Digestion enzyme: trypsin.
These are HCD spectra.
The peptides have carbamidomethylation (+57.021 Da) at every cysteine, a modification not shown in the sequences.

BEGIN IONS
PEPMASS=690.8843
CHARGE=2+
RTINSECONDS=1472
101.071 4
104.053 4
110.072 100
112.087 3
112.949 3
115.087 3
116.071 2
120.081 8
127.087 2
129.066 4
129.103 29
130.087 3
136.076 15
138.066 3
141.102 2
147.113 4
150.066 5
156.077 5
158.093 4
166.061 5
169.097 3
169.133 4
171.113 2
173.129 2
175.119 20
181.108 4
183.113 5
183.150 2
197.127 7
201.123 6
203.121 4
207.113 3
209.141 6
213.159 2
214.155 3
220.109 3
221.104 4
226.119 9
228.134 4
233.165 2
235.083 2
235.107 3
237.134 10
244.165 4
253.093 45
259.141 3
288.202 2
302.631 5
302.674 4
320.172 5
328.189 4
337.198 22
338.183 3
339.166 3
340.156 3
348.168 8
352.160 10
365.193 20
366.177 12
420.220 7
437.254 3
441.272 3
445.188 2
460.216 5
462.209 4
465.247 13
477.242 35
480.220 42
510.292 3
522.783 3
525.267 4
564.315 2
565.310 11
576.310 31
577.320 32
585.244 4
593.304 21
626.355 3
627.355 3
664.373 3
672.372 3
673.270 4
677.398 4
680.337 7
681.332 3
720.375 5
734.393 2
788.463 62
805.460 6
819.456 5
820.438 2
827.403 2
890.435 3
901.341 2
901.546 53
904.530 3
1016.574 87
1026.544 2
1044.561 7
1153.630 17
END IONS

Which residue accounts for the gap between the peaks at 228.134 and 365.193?
The match is histidine (H): gap 137.059, residue mass 137.059.

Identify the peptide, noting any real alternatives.
GAVHDIVLVGGSTR (prob. 99%)

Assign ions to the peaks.
| m/z | ion |
|---|---|
| 175.12 | y1 |
| 420.22 | y4 |
| 477.24 | y5 |
| 576.31 | y6 |
| 788.46 | y8 |
| 901.55 | y9 |
| 1016.57 | y10 |
| 1153.63 | y11 |
| 577.32 | y11 2+ |
| 129.07 | b2 |
| 228.13 | b3 |
| 365.19 | b4 |
| 480.22 | b5 |
| 593.30 | b6 |
| 805.46 | b8 |
| 904.53 | b9 |
| 158.09 | y1-NH3 |
| 259.14 | y2-NH3 |
| 460.22 | y5-NH3 |
| 672.37 | y7-NH3 |
| 462.21 | b5-H2O |
| 101.07 | a2 |
| 337.20 | a4 |
| 565.31 | a6 |
| 171.11 | int(AV) |
| 209.14 | int(VH-CO) |
| 213.16 | int(IV) |
| 237.13 | int(VH) |
| 253.09 | int(HD) |
| 328.19 | int(DIV) |
| 352.16 | int(VHD) |
| 366.18 | int(HDI) |
| 441.27 | int(DIVL) |
| 465.25 | int(VHDI) |
| 110.07 | immonium H |
| 112.09 | immonium R-NH3 |

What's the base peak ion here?
For m/z 110.072, the assignment is immonium H: the immonium ion of histidine.

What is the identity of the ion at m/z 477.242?
Peak m/z 477.242 -> y5: the last 5 residues (GGSTR), charge 1+.